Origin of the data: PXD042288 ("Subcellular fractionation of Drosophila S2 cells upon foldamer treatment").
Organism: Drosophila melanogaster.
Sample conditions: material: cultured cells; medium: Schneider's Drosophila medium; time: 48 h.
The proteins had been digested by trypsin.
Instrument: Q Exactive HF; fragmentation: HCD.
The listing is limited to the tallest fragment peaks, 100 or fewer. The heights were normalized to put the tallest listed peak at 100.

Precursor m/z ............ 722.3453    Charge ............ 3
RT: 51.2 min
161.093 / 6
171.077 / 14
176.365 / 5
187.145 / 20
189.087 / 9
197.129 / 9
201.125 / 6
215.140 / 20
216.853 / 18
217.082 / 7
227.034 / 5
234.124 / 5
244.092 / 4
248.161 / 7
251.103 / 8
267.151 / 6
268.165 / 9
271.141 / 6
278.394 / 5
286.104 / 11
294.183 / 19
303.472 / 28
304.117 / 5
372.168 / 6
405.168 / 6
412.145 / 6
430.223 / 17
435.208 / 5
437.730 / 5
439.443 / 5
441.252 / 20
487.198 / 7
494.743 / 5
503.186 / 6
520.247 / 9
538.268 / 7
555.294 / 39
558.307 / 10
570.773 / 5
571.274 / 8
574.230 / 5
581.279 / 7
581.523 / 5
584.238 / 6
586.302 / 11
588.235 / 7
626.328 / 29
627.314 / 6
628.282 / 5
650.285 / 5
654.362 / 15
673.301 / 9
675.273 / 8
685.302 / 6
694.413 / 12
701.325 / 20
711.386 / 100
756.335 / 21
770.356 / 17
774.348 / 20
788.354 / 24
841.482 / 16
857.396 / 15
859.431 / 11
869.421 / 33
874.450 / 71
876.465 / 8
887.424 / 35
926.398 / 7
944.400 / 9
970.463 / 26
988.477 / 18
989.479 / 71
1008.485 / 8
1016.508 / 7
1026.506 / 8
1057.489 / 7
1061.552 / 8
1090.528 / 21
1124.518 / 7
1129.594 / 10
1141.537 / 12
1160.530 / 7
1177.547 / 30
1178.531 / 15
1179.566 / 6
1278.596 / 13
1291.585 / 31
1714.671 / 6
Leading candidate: ITAYHDSVTSTDYGVNFFK - 99%
Elemental formula: C99H141N23O32 | Error: +1.3 ppm | Intensity explained: 66% | Precursor neutral mass: 2164.014 Da | Order not shown by the fragments: I1-T2, A3-H5, F18-K19
Assigned peaks:
| m/z | ion |
|---|---|
| 711.386 | y6 |
| 989.479 | y8 |
| 874.450 | y7 |
| 555.294 | y4 |
| 887.424 | b8 |
| 869.421 | b8-H2O |
| 1291.585 | b12 |
| 1177.547 | y10 |
| 970.463 | b9-H2O |
| 788.354 | b7 |
| 1090.528 | y9 |
| 756.335 | b14++ |
| 441.252 | y3 |
| 187.145 | a2 |
| 215.140 | b2 |
| 701.325 | b6 |
| 294.183 | y2 |
| 988.477 | b9 |
| 770.356 | b7-H2O |
| 654.362 | y5 |
| 171.077 | int. TS-H2O |
| 1278.596 | y11 |
| 859.431 | a8 |
| 586.302 | b5 |
| 286.104 | int. STD-H2O |
| 558.307 | a5 |
| 268.165 | b3-H2O |
| 197.129 | b2-H2O |
| 189.087 | int. TS |
| 1057.489 | b10-H2O |
| 538.268 | y4-NH3 |
| 487.198 | int. AYHD |
| 1160.530 | y10-NH3 |
| 217.082 | int. TD |
| 201.125 | int. VT |
| 271.141 | int. GVN |
| 161.093 | int. TS-CO |
| 372.168 | int. AYH |
| 494.743 | b9++ |
| 435.208 | b8-H2O++ |
| 437.730 | y7++ |
| 304.117 | int. STD |